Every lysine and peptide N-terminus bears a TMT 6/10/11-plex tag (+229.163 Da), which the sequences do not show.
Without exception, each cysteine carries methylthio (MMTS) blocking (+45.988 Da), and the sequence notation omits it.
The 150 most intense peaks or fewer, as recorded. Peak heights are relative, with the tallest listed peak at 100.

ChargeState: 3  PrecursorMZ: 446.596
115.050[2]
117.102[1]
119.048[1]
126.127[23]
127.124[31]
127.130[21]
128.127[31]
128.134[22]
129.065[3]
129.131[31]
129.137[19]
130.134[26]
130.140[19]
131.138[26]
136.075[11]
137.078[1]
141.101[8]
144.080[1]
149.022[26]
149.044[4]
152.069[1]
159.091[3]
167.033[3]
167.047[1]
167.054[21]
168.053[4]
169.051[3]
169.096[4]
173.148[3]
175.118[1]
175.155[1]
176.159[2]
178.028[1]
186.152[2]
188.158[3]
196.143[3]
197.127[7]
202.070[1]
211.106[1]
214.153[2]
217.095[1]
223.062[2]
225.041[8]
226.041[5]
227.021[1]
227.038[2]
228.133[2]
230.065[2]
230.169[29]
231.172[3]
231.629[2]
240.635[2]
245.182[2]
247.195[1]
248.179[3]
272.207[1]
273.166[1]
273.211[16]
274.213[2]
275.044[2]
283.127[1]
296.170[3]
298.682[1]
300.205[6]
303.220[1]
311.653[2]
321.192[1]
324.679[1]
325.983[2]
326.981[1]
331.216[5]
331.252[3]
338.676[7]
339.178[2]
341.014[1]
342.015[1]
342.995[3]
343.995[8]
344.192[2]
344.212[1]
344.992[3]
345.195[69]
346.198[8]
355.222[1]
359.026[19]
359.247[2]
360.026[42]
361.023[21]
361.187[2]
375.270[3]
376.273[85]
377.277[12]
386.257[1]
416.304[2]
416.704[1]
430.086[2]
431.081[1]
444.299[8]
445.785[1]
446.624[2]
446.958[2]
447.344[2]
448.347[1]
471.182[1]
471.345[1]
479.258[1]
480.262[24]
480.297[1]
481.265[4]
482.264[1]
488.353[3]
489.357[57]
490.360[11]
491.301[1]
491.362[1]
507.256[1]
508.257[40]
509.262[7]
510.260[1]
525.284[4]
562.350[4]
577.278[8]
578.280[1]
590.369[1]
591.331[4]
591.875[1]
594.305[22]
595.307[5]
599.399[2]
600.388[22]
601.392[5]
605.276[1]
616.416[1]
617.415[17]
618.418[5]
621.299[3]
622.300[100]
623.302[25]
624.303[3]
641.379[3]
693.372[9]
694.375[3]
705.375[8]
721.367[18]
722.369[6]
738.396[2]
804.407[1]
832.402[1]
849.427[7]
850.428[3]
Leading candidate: DYNVQIK
Assignment confidence: 0.99
PTMs: only the fixed ones | Formula: C55[13C]8H102N12[15N]2O17 | Share of listed intensity explained: 70% | Bonds covered: 6 of 6 | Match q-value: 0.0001 | Precursor neutral mass: 1336.766 Da | Order not fixed by the main ion series: none
Marked peaks: 376.27 y1+, 489.36 y2+, 245.18 y2++, 617.42 y3+, 345.20 b1+, 508.26 b2+, 622.30 b3+, 721.37 b4+, 849.43 b5+, 359.25 y1-NH3+, 471.35 y2-H2O+, 600.39 y3-NH3+, 605.28 b3-NH3+, 832.40 b5-NH3+, 480.26 a2+, 594.31 a3+, 693.37 a4+, 228.13 internal VQ, 136.08 immonium Y, 230.17 tag ion, 126.13 tag reporter, 127.12 tag reporter, 127.13 tag reporter, 128.13 tag reporter, 128.13 tag reporter, 129.13 tag reporter, 129.14 tag reporter, 130.13 tag reporter, 130.14 tag reporter, 131.14 tag reporter, 137.08 immonium Y iso1, 231.17 tag ion iso1, 346.20 b1+ iso1, 377.28 y1+ iso1, 481.27 a2+ iso1, 482.26 a2+ iso2, 490.36 y2+ iso1, 491.36 y2+ iso2, 509.26 b2+ iso1, 510.26 b2+ iso2, 595.31 a3+ iso1, 601.39 y3-NH3+ iso1, 618.42 y3+ iso1, 623.30 b3+ iso1, 624.30 b3+ iso2, 694.38 a4+ iso1, 722.37 b4+ iso1, 850.43 b5+ iso1

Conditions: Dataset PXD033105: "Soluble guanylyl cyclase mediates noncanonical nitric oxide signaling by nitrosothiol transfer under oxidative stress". The study's record names Mus musculus and Rattus norvegicus. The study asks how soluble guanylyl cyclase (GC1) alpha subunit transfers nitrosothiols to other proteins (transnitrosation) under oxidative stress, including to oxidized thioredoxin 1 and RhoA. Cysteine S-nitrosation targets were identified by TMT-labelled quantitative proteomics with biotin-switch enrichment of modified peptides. The peptides result from digestion with trypsin. Mass spectrometer: Q Exactive HF.